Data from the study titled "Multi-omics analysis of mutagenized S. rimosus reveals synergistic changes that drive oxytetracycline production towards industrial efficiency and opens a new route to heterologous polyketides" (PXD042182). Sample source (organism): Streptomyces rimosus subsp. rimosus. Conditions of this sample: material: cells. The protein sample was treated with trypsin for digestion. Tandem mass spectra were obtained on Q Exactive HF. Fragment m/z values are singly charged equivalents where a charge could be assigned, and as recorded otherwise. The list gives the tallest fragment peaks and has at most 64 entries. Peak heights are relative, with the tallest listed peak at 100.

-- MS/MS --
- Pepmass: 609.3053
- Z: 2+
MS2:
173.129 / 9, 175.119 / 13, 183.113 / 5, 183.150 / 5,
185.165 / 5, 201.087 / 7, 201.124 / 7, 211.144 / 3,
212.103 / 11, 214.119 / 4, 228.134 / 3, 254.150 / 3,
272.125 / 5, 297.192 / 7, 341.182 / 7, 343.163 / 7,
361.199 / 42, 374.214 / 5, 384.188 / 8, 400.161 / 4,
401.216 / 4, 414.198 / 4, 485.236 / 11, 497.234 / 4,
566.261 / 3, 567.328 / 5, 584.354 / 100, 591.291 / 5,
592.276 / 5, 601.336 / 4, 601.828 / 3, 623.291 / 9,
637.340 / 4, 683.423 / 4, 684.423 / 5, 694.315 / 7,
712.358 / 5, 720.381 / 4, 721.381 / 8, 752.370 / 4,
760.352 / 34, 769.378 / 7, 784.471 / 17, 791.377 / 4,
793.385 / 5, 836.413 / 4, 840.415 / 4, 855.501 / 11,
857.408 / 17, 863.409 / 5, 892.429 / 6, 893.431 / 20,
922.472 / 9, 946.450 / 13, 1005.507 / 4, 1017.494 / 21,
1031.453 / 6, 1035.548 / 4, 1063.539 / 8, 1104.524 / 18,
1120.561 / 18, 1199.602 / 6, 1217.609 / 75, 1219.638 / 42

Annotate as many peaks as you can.
  175.12 y1 +R
  361.20 y2 +W
  623.29 y4 +FD
  760.35 y5 +H
  946.45 y7 +SV
  1017.49 y8 +A
  1104.52 y9 +S
  201.12 b2 +LS
  857.41 b8
  183.11 b2-H2O
  254.15 b3-H2O
  341.18 b4-H2O
  173.13 a2
  1217.61 precursor
  400.16 internal HFD

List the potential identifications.
LSASVHFDWR
Est. probability: 99%
Lower-ranked matches: none in contention

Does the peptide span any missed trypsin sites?
Count: 0.

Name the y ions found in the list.
y1, y2, y4, y5, y7, y8 and y9.

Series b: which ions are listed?
b2 and b8.